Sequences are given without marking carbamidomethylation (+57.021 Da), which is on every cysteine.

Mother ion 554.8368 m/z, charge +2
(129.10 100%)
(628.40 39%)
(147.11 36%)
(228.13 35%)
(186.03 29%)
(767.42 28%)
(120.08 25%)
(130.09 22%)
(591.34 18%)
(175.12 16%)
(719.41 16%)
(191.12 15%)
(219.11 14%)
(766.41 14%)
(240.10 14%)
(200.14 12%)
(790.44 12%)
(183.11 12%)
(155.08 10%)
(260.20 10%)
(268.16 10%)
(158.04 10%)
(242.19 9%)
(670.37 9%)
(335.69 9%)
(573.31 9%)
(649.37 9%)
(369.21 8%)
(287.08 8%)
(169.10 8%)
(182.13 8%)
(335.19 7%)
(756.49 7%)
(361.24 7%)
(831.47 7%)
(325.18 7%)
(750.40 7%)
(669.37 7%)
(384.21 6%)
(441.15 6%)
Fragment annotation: 147.11 = y1; 260.20 = y2; 361.24 = y3; 628.40 = y6; 756.49 = y7; 240.10 = b2; 325.18 = b6++; 129.10 = y1-H2O; 130.09 = y1-NH3; 242.19 = y2-H2O; 831.47 = b8-H2O; 268.16 = int PAV; 369.21 = int PAVT
Candidates, best first:
* [Gln->pyro-Glu]-QQIKPAVTIK: 0.99
PTMs: cyclisation to pyroglutamate on the N-terminus
Molecular formula: C51H89N13O14
Error: -5.5 ppm
Explained intensity: 43%
Bonds covered: 7 of 9
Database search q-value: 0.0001
Protein match: COMM domain-containing protein 2 (Commd2, Q8BXC6)
Species: Mus musculus
Residues the ladder does not order: Q1-Q2, P5-A6

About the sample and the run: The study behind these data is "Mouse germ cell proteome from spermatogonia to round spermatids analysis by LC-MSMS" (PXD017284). Species sampled: Mus musculus. Sample details: material: male germ cells; fraction: fraction 5. The digestion used trypsin. Measured on Q Exactive HF (HCD).